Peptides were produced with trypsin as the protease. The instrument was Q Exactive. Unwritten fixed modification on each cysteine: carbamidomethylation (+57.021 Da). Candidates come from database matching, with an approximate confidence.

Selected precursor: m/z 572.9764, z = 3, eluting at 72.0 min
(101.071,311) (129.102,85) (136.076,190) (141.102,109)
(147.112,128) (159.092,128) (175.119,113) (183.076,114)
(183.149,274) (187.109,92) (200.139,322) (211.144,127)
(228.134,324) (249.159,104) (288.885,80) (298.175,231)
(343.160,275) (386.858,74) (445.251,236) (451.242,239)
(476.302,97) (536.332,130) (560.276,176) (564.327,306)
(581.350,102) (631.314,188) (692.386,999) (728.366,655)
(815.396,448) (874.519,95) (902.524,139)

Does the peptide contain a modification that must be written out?
No, nothing to report.

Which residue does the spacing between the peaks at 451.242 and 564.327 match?
Gap of 113.085 observed, consistent with residue mass 113.084 for leucine or isoleucine (L/I).

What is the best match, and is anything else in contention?
RFFIQPLSPADAAQR
ID confidence: 99%

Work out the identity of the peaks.
101.07: imm(Q), 175.12: y(1), 183.15: int. PL-28, 211.14: int. PL, 298.18: int. PLS, 445.25: y(4), 451.24: b(3), 536.33: a(4), 560.28: y(5), 564.33: b(4), 631.31: y(6), 692.39: b(5), 728.37: y(7), 815.40: y(8), 902.52: b(7)